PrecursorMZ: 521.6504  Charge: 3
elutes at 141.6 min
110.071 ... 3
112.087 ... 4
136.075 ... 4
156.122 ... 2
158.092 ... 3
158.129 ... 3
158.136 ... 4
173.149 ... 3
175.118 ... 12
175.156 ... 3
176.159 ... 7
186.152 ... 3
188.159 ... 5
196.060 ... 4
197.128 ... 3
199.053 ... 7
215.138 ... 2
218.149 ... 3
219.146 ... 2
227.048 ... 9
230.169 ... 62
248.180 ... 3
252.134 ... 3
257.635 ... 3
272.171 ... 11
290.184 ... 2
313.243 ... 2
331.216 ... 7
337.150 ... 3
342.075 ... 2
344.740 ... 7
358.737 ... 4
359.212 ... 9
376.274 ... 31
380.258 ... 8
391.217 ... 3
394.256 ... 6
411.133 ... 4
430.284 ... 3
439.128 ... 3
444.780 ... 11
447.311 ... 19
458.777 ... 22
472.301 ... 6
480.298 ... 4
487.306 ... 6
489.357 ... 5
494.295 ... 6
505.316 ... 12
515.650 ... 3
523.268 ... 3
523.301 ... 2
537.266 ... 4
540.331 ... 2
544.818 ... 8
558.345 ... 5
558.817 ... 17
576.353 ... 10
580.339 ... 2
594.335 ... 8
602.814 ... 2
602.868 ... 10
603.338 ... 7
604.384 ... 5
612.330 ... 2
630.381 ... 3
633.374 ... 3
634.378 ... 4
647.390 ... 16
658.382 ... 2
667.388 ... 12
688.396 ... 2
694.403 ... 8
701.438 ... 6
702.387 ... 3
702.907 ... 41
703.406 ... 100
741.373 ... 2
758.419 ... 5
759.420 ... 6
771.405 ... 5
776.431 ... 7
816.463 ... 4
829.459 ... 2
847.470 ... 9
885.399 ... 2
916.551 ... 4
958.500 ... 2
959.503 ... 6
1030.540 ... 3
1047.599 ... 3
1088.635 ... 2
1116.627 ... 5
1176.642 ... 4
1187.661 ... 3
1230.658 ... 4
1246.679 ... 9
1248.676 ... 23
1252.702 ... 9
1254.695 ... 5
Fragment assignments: y1 (376.27), y2 (447.31), y3 (576.35), y4 (647.39), y5 (776.43), y6 (847.47), y7++ (602.87), b1 (359.21), b2++ (358.74), b3++ (394.26), b4 (916.55), b4++ (458.78), b5++ (494.30), b6 (1116.63), b6++ (558.82), b7 (1187.66), b7++ (594.34), y2-NH3 (430.28), y3-H2O (558.35), y5-H2O (758.42), y6-H2O (829.46), a1 (331.22), a6 (1088.64), precursor-H2O+++ (515.65), whole tag (230.17)
Peptide call: (tmt)-EK(tmt)AEAEAK(tmt) [98%]
Mods: a TMT 6/10/11-plex tag on the N-terminus, a TMT 6/10/11-plex tag on K2 and a TMT 6/10/11-plex tag on K8
Chemical formula: C60[13C]12H122N13[15N]3O21
Theoretical neutral mass: 1561.9284 Da
Share of listed intensity explained: 36%
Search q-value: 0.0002
Source protein: valine--tRNA ligase (CHLRE_12g537100v5, A0A2K3D577)
Position in protein: 288-295
Species: Chlamydomonas reinhardtii
Measured neutral mass: 1561.929 Da
Order not shown by the fragments: none

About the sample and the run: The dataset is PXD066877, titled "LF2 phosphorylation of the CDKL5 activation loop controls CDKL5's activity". The sample was taken from Chlamydomonas reinhardtii. Experimental condition: method: TMT 6-plex, Q Exactive Plus. Digestion of the proteins employed trypsin. The experiment used HCD for fragmentation.